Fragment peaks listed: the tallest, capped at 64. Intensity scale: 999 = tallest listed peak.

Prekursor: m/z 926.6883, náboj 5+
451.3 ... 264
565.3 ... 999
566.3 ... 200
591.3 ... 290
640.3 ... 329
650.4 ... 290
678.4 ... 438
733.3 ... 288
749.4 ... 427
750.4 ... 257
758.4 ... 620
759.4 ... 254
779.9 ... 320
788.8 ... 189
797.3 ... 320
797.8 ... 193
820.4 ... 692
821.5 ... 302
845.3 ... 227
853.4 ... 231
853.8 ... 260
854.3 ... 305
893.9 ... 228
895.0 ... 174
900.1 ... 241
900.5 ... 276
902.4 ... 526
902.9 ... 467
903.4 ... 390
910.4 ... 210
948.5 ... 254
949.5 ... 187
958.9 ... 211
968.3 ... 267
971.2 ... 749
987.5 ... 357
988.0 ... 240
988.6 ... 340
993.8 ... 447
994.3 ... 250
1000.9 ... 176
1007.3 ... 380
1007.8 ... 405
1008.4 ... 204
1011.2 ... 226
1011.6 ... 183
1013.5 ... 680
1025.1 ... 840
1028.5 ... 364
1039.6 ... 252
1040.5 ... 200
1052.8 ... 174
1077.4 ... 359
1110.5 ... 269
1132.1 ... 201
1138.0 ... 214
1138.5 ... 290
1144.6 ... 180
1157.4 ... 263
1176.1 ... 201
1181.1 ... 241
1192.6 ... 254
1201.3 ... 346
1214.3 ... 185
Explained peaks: {"y1+ +K(+304.21)": 451.3, "y2+ +N": 565.3, "y3+ +L": 678.4, "y4+ +A": 749.4, "y17++": 987.5, "b3+ +(+304.21)-ASQ": 591.3, "b6+ +TQQ": 948.5, "b7+ +E": 1077.4, "b8+ +D": 1192.6, "y5+ or b5+": 820.4, "y2+ iso1": 566.3, "y4+ iso1": 750.4, "b6+ iso1": 949.5}
Peptide call: (+304.21)-ASQTQQEDSGEQPLPPTSNQDLGEASLQATLLGLAALNK(+304.21) (probable)
Formula: C185[13C]14H328N50[15N]4O71
Calculated monoisotopic mass: 4628.4067 Da
Matched intensity: 24%
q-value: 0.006
Protein: GH3 domain-containing protein (GHDC, Q8N2G8)
Location: 102-140
Taxon: Homo sapiens
Observed mass: 4628.405 Da

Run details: Sample from Homo sapiens. Experimental condition: strain: Ramos; material: cells; extract: streptavidin enrichment of probe-labelled proteins (protein-directed ABPP); method: TMT multiplex, MS3, Orbitrap; multiplexed conditions: DMSO or competitors FWG-1A, FWG-1B, FWG-2A, FWG-2B (50 µM, 3 h) followed by alkyne probes FWG-3A, FWG-3B, FWG-4A, FWG-4B (10 µM, 1 h); fraction: 08. The digestion used trypsin. Fragmented using CID. Low-resolution MS/MS; allow 0.5 m/z on fragment masses.